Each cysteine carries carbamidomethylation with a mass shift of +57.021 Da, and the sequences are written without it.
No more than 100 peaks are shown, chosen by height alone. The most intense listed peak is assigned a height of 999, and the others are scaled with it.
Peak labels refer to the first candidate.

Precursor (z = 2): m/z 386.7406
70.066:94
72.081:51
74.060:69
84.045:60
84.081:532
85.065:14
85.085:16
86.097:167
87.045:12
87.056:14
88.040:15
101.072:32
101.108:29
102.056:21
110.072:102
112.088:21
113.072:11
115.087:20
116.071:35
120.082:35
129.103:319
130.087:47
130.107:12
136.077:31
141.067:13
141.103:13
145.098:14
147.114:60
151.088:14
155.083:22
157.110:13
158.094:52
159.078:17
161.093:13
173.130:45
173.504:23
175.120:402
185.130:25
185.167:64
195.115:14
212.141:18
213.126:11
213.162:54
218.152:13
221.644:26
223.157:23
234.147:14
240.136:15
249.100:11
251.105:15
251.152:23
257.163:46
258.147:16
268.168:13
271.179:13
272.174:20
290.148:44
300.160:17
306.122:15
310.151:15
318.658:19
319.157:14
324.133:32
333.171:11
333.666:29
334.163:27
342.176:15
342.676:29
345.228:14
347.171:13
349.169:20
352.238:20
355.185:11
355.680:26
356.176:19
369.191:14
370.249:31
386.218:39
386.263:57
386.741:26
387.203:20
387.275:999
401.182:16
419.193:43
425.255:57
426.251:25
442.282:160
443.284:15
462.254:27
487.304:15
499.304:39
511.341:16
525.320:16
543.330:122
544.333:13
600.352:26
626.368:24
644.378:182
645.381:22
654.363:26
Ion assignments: 175.120 (y1 +R), 345.228 (y3 +GL), 442.282 (y4 +P), 221.644 (y4 2+), 543.330 (y5 +T), 644.378 (y6 +T), 157.110 (y1-H2O), 158.094 (y1-NH3), 271.179 (y2-NH3), 425.255 (y4-NH3), 525.320 (y5-H2O), 626.368 (y6-H2O), 212.141 (b2-H2O), 213.126 (b2-NH3), 101.108 (a1), 386.741 (parent 2+), 268.168 (int. PGL), 300.160 (int. TTP), 70.066 (immonium P), 74.060 (immonium T), 84.081 (immonium K-NH3), 86.097 (immonium L/I), 112.088 (immonium R-NH3), 85.085 (immonium K-NH3 13C), 443.284 (y4 13C), 544.333 (y5 13C), 645.381 (y6 13C)
Hits:
1) KTTPGLR, 0.99
Formula: C33H61N11O10
Calculated monoisotopic mass: 771.4603 Da
Error: +8.2 ppm
Intensity explained: 40%
Backbone bonds with an ion: 5 of 6
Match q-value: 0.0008
Protein: Nicotinate-nucleotide pyrophosphorylase [carboxylating] (BNA6, P43619)
Position in protein: 144-150
Protein's organism: Saccharomyces cerevisiae
Observed mass: 771.467 Da
Order not fixed by the main ion series: G5-L6

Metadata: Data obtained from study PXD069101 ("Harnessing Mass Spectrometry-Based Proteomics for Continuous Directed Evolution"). Sample species: Saccharomyces cerevisiae. Conditions of this sample: method: nano C18 LC, Orbitrap Fusion DDA, label-free. Peptides were generated by digestion with trypsin. How were the ions fragmented? By HCD.